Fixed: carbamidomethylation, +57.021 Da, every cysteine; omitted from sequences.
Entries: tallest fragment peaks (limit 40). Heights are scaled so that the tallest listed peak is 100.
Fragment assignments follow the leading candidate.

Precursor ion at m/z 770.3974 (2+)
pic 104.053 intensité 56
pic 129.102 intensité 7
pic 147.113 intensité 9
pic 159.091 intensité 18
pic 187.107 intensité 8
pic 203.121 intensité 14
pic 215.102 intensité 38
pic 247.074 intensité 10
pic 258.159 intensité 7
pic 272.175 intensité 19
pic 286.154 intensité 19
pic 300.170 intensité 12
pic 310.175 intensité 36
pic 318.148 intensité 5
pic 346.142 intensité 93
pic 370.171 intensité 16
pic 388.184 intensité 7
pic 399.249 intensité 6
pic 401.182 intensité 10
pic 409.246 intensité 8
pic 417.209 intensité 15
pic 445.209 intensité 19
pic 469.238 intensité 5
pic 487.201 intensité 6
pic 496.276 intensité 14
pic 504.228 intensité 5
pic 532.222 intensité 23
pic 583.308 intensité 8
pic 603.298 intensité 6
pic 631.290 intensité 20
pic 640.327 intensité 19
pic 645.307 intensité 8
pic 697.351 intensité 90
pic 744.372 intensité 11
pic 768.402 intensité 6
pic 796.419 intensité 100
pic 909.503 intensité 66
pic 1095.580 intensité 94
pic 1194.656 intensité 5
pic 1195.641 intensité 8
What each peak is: y1 = 147.113, y2 = 310.175, y3 = 409.246, y4 = 496.276, y5 = 583.308, y6 = 640.327, y7 = 697.351, y8 = 796.419, y9 = 909.503, y10 = 1095.580, y11 = 1194.656, b2 = 215.102, b3 = 346.142, b4 = 445.209, b5 = 631.290, b6 = 744.372, y1-H2O = 129.102, a2 = 187.107, a3 = 318.148, a5 = 603.298, internal DM = 247.074, internal VW-CO = 258.159, internal WI-CO = 272.175, internal VW = 286.154, internal WI = 300.170, internal DMVW = 532.222, imm. M = 104.053, imm. W = 159.091
Hits:
* VDMVWIVGGSSVYK (prob. 99%)
Calculated mass: 1538.7803 Da
Matched intensity: 89%
Backbone bonds with an ion: 12 of 13
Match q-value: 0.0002

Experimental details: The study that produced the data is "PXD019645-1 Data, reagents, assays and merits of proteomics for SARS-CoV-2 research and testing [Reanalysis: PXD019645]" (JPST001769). Peptides were produced with trypsin as the protease. Instrument: Orbitrap Fusion Lumos.